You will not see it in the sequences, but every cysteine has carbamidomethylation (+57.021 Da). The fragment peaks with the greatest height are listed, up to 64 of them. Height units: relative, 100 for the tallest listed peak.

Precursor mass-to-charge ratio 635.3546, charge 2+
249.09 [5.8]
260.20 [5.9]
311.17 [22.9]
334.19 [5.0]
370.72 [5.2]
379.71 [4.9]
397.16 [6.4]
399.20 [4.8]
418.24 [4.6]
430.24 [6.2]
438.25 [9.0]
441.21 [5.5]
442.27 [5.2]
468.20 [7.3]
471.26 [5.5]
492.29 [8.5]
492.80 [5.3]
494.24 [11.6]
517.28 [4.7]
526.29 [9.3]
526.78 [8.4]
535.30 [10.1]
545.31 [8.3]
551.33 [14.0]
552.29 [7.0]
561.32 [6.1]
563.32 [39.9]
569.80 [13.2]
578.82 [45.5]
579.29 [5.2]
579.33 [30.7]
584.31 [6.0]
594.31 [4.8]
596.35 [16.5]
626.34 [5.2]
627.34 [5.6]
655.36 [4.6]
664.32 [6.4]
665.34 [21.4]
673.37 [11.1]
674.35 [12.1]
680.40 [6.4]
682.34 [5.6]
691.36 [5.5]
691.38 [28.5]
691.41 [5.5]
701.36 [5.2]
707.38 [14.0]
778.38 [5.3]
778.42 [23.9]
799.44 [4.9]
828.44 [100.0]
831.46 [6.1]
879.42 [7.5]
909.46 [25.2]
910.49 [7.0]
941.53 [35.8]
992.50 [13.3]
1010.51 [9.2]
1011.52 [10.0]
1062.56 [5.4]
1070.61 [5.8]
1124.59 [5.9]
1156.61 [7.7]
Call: LSQIHQAMTLK
Match confidence: very strong
Modifications: none; Error: +2.8 ppm; Cleavages seen: 9 of 10; Measured neutral mass: 1268.695 Da; Cleavage: one end was not made by the enzyme
Fragment ions: 260.20 [y2]; 311.17 [b3-H2O]; 442.27 [b4]; 468.20 [internal HQAM]; 471.26 [y8 2+]; 492.29 [y4]; 526.29 [y9-H2O 2+]; 526.78 [y9-NH3 2+]; 535.30 [y9 2+]; 545.31 [y5-H2O]; 551.33 [a5]; 561.32 [b5-H2O]; 563.32 [y5]; 569.80 [y10-H2O 2+]; 578.82 [y10 2+]; 579.33 [b5]; 626.34 [p-H2O 2+]; 673.37 [y6-H2O]; 674.35 [y6-NH3]; 691.38 [y6]; 707.38 [b6]; 778.42 [b7]; 828.44 [y7]; 909.46 [b8]; 941.53 [y8]; 992.50 [b9-H2O]; 1010.51 [b9]; 1011.52 [b9 M+1]; 1156.61 [y10]

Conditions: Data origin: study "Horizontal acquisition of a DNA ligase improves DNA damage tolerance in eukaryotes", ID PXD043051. The sample was obtained from Adineta vaga. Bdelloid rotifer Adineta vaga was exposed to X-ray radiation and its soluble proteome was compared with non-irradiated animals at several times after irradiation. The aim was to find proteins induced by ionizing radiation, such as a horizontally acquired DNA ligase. Conditions of this sample: material: whole animal soluble protein extract. Proteolytic enzyme: trypsin. The mass spectrometer was timsTOF Pro.